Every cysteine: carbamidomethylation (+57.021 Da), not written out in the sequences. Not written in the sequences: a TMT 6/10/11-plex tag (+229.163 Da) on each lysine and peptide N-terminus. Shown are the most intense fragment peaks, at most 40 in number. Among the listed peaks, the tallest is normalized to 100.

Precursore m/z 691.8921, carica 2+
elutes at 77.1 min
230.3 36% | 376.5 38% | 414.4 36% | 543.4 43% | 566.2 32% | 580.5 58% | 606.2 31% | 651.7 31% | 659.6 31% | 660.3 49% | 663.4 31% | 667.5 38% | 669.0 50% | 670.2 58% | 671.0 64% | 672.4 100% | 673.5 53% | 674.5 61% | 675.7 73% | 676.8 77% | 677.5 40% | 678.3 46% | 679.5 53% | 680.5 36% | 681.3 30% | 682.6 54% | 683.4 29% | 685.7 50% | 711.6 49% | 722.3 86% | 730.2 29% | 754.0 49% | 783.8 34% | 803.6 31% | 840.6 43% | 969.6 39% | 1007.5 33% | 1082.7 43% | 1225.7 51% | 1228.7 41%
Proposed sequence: AIEEMGFK (confidence 99%)
Molecular formula: C57[13C]8H105N11[15N]2O17S
Calculated monoisotopic mass: 1381.7681 Da
Explained intensity: 31%
From protein: ATP-dependent RNA helicase DDX18 (Ddx18, Q8K363)
Observed mass: 1381.770 Da
Residues the ladder does not order: G6-F7
Annotated peaks:
376.5,y1 +K
580.5,y3 +GF
711.6,y4 +M
840.6,y5 +E
969.6,y6 +E
1082.7,y7 +I
414.4,b2 +AI
543.4,b3 +E
672.4,b4 +E
803.6,b5 +M
1007.5,b7 +GF
673.5,b4 isotope

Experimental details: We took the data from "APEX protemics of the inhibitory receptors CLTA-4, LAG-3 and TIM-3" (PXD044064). Material from Mus musculus was analysed. Experimental condition: strain: CL4 TCR transgenic BALB/c; material: CD8+ cytotoxic T cells; medium: IL-2 medium; extract: streptavidin pull-down of APEX2 biotinylated proteins. Enzyme used for proteolysis: trypsin. Mass spectrometer: Orbitrap Fusion. Fragmentation method: CID. Expect fragment mass errors of up to 0.5 m/z.